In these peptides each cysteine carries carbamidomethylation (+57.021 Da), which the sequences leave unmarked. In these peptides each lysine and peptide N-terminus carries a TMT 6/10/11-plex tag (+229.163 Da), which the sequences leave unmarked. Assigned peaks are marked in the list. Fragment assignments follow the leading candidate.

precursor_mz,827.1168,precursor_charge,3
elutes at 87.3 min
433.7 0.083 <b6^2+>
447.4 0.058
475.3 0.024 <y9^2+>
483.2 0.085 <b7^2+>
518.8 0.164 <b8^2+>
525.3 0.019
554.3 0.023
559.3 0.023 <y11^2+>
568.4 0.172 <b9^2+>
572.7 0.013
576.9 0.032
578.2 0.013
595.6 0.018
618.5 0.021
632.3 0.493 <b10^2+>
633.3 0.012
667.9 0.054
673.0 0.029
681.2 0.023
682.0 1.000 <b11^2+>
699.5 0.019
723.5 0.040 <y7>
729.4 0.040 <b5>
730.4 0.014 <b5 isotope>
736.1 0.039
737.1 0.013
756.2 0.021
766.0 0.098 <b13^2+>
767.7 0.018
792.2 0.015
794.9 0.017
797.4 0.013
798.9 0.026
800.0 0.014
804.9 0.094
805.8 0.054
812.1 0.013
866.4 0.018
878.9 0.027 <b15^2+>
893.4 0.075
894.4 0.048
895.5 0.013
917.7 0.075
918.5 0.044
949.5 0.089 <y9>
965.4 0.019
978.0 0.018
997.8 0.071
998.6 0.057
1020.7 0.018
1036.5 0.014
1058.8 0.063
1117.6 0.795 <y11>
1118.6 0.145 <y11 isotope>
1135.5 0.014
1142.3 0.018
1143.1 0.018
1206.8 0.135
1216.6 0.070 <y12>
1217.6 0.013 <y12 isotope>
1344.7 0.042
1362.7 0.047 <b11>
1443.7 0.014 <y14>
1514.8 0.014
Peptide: AMPAEHVAVQVPAPEPTPGPVR - very strong, 99%
PTMs: only the fixed ones | Monoisotopic mass: 2478.3256 Da | Mass error: +1.2 ppm | Backbone bonds with an ion: 9 of 21 | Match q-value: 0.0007 | Protein match: Probable ATP-dependent RNA helicase DDX20 (DDX20, Q9UHI6) | Taxon: Homo sapiens | Order not fixed by the main ion series: A1-E5, P12-A13, P14-E15, P16-R22

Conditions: Origin (species): Homo sapiens. Recorded for this sample: run type: fraction series; strain: Jurkat; material: cells; health: T-cell acute lymphoblastic leukemia cell line; time: 4 hours; tmt channels: vehicle (DMSO) x3, ALV1 1 µM, ALV2 1 µM; fraction: 6. Digested with trypsin. For these measurements the instrument was Orbitrap Fusion Lumos and fragmentation was done by CID. The fragment scans are low resolution (about ±0.5 m/z).